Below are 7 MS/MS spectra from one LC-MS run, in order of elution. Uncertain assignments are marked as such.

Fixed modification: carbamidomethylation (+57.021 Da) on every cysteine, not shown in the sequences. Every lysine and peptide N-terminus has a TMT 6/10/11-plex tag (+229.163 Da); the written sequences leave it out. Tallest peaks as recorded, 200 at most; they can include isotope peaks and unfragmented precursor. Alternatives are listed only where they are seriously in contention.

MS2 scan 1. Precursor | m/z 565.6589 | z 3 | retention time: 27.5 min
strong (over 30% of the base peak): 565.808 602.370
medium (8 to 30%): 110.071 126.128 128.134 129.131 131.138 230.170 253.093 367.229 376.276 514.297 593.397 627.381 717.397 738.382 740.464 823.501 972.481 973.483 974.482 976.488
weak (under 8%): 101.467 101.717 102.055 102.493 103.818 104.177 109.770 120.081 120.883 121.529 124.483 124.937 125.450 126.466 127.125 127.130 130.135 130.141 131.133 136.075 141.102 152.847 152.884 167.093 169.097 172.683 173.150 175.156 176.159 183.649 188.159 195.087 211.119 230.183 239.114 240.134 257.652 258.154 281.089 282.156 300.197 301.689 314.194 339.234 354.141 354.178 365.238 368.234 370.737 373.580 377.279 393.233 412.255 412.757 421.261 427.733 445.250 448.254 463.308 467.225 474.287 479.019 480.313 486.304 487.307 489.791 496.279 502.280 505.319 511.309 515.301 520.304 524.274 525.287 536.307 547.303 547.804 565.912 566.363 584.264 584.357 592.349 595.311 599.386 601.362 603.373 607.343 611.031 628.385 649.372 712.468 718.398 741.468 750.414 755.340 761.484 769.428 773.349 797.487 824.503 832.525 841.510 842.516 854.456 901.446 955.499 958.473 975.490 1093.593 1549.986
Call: HFIITHDPEK
P(correct): 0.99
Protein match: D-amino-acid oxidase (DAO, A0ABI8ACL7)
Protein positions: 312-321
Organism: Felis catus
Explained peaks: 102.055 is E immonium, 110.071 is H immonium, 120.081 is F immonium, 126.128 is reporter ion, 127.125 is reporter ion, 127.130 is reporter ion, 128.134 is reporter ion, 129.131 is reporter ion, 130.135 is reporter ion, 130.141 is reporter ion, 131.133 is reporter ion, 131.138 is reporter ion, 211.119 is internal TH-CO, 230.170 is tag ion, 239.114 is internal TH, 253.093 is internal HD, 257.652 is b2(2+), 301.689 is y3(2+), 314.194 is b3(2+), 339.234 is a1, 354.141 is internal THD, 367.229 is b1, 368.234 is b1 isotope, 370.737 is b4(2+), 376.276 is y1, 377.279 is y1 isotope, 412.255 is b5-H2O(2+), 412.757 is b5-H2O(2+) isotope, 421.261 is b5(2+), 427.733 is y5(2+), 467.225 is internal ITHD, 486.304 is a2, 487.307 is y2-H2O, 489.791 is b6(2+), 505.319 is y2, 514.297 is b2, 515.301 is b2 isotope, 547.303 is b7(2+), 547.804 is b7(2+) isotope, 584.357 is y3-H2O, 599.386 is a3, 602.370 is y3, 603.373 is y3 isotope, 627.381 is b3, 628.385 is b3 isotope, 712.468 is a4, 717.397 is y4, 718.398 is y4 isotope, 740.464 is b4, 741.468 is b4 isotope, 823.501 is b5-H2O, 824.503 is b5-H2O isotope, 841.510 is b5, 842.516 is b5 isotope, 854.456 is y5, 955.499 is y6, 1093.593 is b7
Probable second peptide in the scan: HLIPAANTGESK (3+, m/z 566.00): 463.308 is y2, 480.313 is b2, 592.349 is y3, 593.397 is b3, 649.372 is y4, 750.414 is y5, 761.484 is b5, 832.525 is b6

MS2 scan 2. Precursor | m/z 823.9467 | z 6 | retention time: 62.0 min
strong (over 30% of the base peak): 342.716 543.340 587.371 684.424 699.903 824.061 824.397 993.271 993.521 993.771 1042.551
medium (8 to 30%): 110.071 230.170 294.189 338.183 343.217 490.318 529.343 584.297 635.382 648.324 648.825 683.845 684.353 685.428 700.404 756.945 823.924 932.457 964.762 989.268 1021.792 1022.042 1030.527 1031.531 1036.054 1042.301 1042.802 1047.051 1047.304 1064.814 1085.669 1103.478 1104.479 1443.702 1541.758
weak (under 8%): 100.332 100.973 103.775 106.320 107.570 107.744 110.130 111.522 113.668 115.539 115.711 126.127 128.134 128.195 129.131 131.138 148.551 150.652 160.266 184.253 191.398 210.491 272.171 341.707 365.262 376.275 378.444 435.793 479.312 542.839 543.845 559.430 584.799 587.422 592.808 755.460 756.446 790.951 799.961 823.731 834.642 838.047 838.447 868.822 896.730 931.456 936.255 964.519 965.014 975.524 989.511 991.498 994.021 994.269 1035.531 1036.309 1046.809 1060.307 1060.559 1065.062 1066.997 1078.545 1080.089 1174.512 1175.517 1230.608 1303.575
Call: KPVSSQPSELSSESSGISKPEEGRPAGSVTGNDITAPPNK
P(correct): 0.90
Protein match: Microtubule-associated protein (MAP4, C6ZLB4)
Protein positions: 635-674
Organism: Felis catus
Explained peaks: 126.127 is reporter ion, 128.134 is reporter ion, 129.131 is reporter ion, 131.138 is reporter ion, 230.170 is tag ion, 294.189 is y3(2+), 342.716 is y4(2+), 343.217 is y4(2+) isotope, 376.275 is y1, 435.793 is b4(2+), 479.312 is b5(2+), 490.318 is y2, 543.340 is b6(2+), 543.845 is b6(2+) isotope, 559.430 is a1, 587.371 is y3, 587.422 is b1, 635.382 is b8(2+), 684.424 is y4, 685.428 is y4 isotope, 699.903 is b9(2+), 700.404 is b9(2+) isotope, 755.460 is y5, 756.446 is b10(2+), 756.945 is b10(2+) isotope, 790.951 is b11-H2O(2+), 799.961 is b11(2+), 1047.051 is y19-NH3(2+), 1080.089 is b17(2+), 1085.669 is b6

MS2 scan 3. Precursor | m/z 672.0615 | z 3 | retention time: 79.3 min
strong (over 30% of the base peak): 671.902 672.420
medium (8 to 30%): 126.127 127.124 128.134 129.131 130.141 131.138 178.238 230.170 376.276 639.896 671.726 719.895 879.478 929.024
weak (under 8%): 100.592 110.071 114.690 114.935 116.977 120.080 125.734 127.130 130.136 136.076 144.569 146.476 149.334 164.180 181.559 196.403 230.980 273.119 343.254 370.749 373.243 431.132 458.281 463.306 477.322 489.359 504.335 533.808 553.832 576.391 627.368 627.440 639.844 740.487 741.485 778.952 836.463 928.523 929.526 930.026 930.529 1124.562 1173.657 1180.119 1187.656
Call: LDNIRPATVGGDLSK
P(correct): 0.90
Protein match: Nidogen 2 (NID2, A0ABI7WFQ2)
Protein positions: 343-357
Organism: Felis catus
Explained peaks: 126.127 is reporter ion, 127.124 is reporter ion, 127.130 is reporter ion, 128.134 is reporter ion, 129.131 is reporter ion, 130.136 is reporter ion, 130.141 is reporter ion, 131.138 is reporter ion, 230.170 is tag ion, 343.254 is b1, 376.276 is y1, 458.281 is b2, 463.306 is y2, 576.391 is y3, 719.895 is b12(2+), 778.952 is y13(2+), 836.463 is y14(2+), 1173.657 is y10

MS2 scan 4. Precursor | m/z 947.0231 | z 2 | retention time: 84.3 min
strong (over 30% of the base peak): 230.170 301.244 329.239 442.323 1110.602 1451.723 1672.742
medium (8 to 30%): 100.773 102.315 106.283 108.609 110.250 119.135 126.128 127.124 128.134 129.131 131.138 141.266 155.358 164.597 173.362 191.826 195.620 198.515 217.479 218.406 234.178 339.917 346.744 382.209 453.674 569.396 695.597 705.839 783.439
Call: VIPEDGLAAQNPANVR
P(correct): 0.60
Explained peaks: 126.128 is reporter ion, 127.124 is reporter ion, 128.134 is reporter ion, 129.131 is reporter ion, 131.138 is reporter ion, 230.170 is tag ion, 301.244 is a1, 329.239 is b1, 382.209 is internal PANV, 442.323 is b2, 783.439 is b5, 1110.602 is y11, 1451.723 is y14

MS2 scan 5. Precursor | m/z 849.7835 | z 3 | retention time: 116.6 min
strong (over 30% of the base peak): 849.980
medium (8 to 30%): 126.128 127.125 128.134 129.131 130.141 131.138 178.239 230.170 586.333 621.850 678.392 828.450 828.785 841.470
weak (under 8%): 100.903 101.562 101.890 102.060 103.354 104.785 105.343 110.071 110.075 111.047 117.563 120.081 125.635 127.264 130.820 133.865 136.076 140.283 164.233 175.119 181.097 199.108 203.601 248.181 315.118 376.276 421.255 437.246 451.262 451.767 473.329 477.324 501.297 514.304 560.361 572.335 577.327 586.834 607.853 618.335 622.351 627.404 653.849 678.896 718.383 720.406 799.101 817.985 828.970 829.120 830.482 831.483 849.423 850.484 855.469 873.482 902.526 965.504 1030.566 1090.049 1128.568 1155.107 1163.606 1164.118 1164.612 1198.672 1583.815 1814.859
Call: M(+15.99)KPMEGSALYTGSALDFVR
P(correct): 0.50
Runners-up: MKPM(+15.99)EGSALYTGSALDFVR, 0.40
Protein match: Collagen type VI alpha 3 chain (COL6A3, A0ABI7X184)
Protein positions: 309-327
Organism: Felis catus
Explained peaks, assuming the first: 120.081 is F immonium, 126.128 is reporter ion, 127.125 is reporter ion, 128.134 is reporter ion, 129.131 is reporter ion, 130.141 is reporter ion, 131.138 is reporter ion, 136.076 is Y immonium, 175.119 is y1, 230.170 is tag ion, 421.255 is y3, 618.335 is b7(2+), 653.849 is b8(2+), 720.406 is y6, 828.450 is p-CH4SO(3+), 828.785 is p-CH4SO(3+) isotope, 829.120 is p-CH4SO(3+) 2nd isotope, 965.504 is y9, 1128.568 is y10

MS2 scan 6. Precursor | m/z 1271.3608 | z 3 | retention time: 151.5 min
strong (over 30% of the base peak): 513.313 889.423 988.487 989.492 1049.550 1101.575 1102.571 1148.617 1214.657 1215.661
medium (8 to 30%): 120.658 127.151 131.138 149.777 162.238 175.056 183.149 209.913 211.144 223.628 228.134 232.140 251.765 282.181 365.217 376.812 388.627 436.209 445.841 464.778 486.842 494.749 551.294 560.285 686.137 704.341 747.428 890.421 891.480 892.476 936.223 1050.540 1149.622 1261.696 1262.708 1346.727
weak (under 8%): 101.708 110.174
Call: NTDGSGQVIIPIATSPTISEVQLLVSAGSPHPAIGR
P(correct): 0.90
Protein match: C4a anaphylatoxin (A0ABI7YU38)
Protein positions: 528-563
Organism: Felis catus
Explained peaks: 131.138 is reporter ion, 183.149 is internal IP-CO, 211.144 is internal IP, 228.134 is internal QV, 232.140 is y2, 282.181 is internal PIA, 513.313 is y5, 560.285 is b3, 704.341 is b5, 747.428 is y7, 889.423 is b7, 890.421 is b7 isotope, 891.480 is y9, 988.487 is b8, 989.492 is b8 isotope, 1049.550 is y11, 1101.575 is b9, 1102.571 is b9 isotope, 1148.617 is y12, 1149.622 is y12 isotope, 1214.657 is b10, 1215.661 is b10 isotope, 1261.696 is y13, 1262.708 is y13 isotope

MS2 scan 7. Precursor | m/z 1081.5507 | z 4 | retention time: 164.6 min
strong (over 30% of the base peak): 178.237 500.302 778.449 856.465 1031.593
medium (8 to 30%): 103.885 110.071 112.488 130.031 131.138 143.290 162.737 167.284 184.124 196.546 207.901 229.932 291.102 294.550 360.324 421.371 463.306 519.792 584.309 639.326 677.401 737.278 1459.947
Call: VGNVQELSELSEQVLETLHDAMHETLCPGVTDVSK
P(correct): 0.60
Explained peaks: 110.071 is H immonium, 131.138 is reporter ion, 463.306 is y2, 500.302 is b3, 677.401 is y4, 778.449 is y5, 856.465 is b6, 1031.593 is y8

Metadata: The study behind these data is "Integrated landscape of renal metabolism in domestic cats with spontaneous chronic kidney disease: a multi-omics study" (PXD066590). This one is from Felis catus. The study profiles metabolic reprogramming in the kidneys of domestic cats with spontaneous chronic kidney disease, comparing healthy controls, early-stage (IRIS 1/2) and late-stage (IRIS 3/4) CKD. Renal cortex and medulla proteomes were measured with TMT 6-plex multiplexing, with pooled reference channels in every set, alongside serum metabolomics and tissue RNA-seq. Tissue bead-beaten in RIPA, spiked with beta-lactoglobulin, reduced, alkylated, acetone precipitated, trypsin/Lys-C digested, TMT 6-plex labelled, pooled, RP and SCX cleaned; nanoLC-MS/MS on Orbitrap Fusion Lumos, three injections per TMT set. Experimental condition: material: kidney medulla. Digestion: trypsin. Acquisition instrument: Orbitrap Fusion Lumos.